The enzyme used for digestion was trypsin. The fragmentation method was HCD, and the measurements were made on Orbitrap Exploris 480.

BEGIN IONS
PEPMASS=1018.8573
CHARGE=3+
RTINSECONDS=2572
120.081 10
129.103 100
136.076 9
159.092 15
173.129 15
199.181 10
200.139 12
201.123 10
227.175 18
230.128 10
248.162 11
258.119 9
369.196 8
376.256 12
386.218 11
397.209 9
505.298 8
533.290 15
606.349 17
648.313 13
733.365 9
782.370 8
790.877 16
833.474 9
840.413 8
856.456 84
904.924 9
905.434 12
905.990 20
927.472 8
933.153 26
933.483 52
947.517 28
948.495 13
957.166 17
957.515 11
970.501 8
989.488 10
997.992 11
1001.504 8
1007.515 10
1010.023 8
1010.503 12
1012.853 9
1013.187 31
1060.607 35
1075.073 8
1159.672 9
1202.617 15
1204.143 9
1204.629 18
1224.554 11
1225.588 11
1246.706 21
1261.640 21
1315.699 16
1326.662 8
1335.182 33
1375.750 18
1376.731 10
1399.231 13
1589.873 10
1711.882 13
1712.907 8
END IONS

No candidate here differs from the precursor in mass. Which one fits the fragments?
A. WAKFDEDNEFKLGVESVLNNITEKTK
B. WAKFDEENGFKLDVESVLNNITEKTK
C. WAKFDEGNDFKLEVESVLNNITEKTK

Answer: B
Matched b and y ions: 22 for A, 25 for B and 22 for C.

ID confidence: confident
Annotation: 120.081 = immonium F, 129.103 = y1-H2O+, 159.092 = immonium W, 200.139 = AK internal, 230.128 = a2+, 248.162 = y2+, 258.119 = b2+, 369.196 = b3-NH3+, 376.256 = y3+, 386.218 = b3+, 505.298 = y4+, 533.290 = b4+, 606.349 = y5+, 648.313 = b5+, 733.365 = b12++, 782.370 = b13-NH3++, 790.877 = b13++, 833.474 = y7+, 840.413 = b14++, 904.924 = b15++, 933.153 = y24+++, 933.483 = y24+++ isotope, 947.517 = y8+, 997.992 = b17++, 1012.853 = precursor-H2O+++, 1013.187 = precursor-NH3+++, 1060.607 = y9+, 1075.073 = y19++, 1159.672 = y10+, 1204.143 = y21++, 1224.554 = b10+, 1246.706 = y11+, 1261.640 = y22++, 1326.662 = y23-NH3++, 1335.182 = y23++, 1375.750 = y12+, 1399.231 = y24++